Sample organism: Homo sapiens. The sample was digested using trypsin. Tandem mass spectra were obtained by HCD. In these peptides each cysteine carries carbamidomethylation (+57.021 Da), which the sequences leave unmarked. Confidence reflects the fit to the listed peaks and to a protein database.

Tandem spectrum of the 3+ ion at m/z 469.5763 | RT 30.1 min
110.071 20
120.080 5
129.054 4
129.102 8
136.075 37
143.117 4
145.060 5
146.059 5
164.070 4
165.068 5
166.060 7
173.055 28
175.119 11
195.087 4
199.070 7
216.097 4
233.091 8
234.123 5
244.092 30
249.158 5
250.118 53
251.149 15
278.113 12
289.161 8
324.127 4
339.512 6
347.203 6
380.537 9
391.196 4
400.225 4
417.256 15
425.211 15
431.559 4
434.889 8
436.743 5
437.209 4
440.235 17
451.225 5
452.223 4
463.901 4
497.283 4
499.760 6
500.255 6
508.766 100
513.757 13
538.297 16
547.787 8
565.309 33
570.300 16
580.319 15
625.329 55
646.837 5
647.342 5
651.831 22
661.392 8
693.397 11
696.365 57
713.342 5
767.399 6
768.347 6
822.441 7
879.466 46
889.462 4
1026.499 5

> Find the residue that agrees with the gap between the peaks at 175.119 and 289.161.
They sit 114.042 apart, and that matches asparagine (N) (residue mass 114.043).

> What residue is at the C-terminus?
That is arginine (R).

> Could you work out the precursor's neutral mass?
1405.707 Da, calculated as (m/z − 1.00728) × 3.

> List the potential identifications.
NYIHGELYKNR (prob. 99%)

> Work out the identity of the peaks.
175.119 = y1, 289.161 = y2, 417.256 = y3, 580.319 = y4, 693.397 = y5, 347.203 = y5^2+, 822.441 = y6, 879.466 = y7, 440.235 = y7^2+, 508.766 = y8^2+, 339.512 = y8^3+, 565.309 = y9^2+, 646.837 = y10^2+, 431.559 = y10^3+, 278.113 = b2, 391.196 = b3, 400.225 = y3-17, 499.760 = y8-18^2+, 500.255 = y8-17^2+, 250.118 = a2, 463.901 = parent-17^3+, 195.087 = internal HG, 251.149 = internal IH, 324.127 = internal HGE, 110.071 = imm H, 136.075 = imm Y, 647.342 = y10^2+ isotope